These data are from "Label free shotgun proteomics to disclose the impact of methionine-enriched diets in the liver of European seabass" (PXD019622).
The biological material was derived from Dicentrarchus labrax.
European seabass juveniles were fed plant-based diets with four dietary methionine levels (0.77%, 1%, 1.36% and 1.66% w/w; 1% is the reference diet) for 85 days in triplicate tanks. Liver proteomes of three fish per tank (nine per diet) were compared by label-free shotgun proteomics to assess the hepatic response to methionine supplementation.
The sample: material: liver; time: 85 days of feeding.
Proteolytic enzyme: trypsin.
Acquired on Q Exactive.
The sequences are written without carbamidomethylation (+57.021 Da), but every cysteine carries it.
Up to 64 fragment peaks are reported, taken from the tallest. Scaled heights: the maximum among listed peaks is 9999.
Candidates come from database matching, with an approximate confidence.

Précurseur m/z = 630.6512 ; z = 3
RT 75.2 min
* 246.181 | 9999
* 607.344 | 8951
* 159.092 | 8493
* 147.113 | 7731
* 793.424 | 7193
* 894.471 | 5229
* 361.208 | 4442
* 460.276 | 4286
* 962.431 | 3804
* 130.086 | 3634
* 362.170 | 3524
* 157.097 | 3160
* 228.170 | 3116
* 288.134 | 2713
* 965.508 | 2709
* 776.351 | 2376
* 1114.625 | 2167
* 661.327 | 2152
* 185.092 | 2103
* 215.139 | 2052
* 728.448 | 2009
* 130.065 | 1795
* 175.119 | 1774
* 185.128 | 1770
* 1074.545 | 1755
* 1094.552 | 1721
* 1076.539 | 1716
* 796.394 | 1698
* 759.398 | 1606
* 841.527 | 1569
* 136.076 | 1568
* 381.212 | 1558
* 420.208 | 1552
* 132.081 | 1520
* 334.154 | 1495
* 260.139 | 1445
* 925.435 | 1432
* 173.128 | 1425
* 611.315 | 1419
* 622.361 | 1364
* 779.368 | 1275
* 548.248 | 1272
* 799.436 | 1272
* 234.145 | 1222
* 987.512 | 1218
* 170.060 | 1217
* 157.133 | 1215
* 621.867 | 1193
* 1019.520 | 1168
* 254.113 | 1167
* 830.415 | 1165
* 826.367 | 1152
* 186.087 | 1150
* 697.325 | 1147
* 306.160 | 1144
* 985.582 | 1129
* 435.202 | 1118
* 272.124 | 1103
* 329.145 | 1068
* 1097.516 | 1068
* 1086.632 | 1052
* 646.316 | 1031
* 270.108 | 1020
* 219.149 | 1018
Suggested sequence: VKDGPNGQEATWFVDVK (prob. 99%)
Formula: C85H128N22O27
Theoretical neutral mass: 1888.9319 Da
Precursor error: -0.1 ppm
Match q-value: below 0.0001
From protein: Sterol carrier protein 2b (scp2b, A0A8C4E3E0)
Position in protein: 100-116
Organism: Dicentrarchus labrax
Precursor neutral mass: 1888.932 Da
Residues the ladder does not order: V1-K2, D3-N6, G7-Q8
Fragment annotation:
130.086	y1-NH3
147.113	y1
159.092	immonium W
186.087	internal GQ
228.170	b2
246.181	y2
260.139	internal TW-CO
270.108	internal DGP
288.134	internal TW
306.160	b6²⁺
329.145	internal QEA
334.154	internal WF
361.208	y3
362.170	internal FVD
435.202	internal TWF
460.276	y4
548.248	internal WFVD
607.344	y5
611.315	b6
779.368	b8-NH3
793.424	y6
796.394	b8
894.471	y7
925.435	b9
965.508	y8
1076.539	y9-H2O
1094.552	y9
1097.516	b11